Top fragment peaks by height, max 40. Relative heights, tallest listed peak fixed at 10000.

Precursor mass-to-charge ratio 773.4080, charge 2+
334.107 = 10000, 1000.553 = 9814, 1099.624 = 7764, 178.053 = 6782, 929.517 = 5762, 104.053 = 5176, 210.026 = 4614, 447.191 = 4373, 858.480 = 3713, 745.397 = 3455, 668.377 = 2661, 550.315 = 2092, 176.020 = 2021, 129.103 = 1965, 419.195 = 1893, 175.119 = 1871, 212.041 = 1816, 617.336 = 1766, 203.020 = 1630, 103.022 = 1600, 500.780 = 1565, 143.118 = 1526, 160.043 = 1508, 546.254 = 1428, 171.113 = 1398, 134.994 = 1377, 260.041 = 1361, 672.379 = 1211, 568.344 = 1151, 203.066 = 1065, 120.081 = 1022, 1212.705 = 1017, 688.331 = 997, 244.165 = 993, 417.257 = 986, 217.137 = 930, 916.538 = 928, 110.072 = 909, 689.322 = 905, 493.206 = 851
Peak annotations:
104.053 → imm M
143.118 → VA-CO internal
171.113 → VA internal
175.119 → y1
203.066 → b2
334.107 → b3
417.257 → y3
419.195 → a4
447.191 → b4
500.780 → y9^2+
546.254 → b5
550.315 → y10^2+
617.336 → y5
672.379 → y12^2+
688.331 → b7
745.397 → y6
858.480 → y7
929.517 → y8
1000.553 → y9
1099.624 → y10
1212.705 → y11
Best hit: SDMIVAAIQAEKNR
Match confidence: 0.99
PTMs: none | Molecular formula: C64H112N20O22S | Intensity explained: 66% | Bond coverage: 10 of 13 | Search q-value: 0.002 | Observed mass: 1544.801 Da | Termini: one end was not made by the enzyme | Residues whose order the peaks leave open: S1-D2, A10-E11, K12-N13

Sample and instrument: The biological material was derived from Homo sapiens. Proteolytic enzyme: trypsin. Acquisition details: instrument LTQ Orbitrap Elite, fragmentation HCD.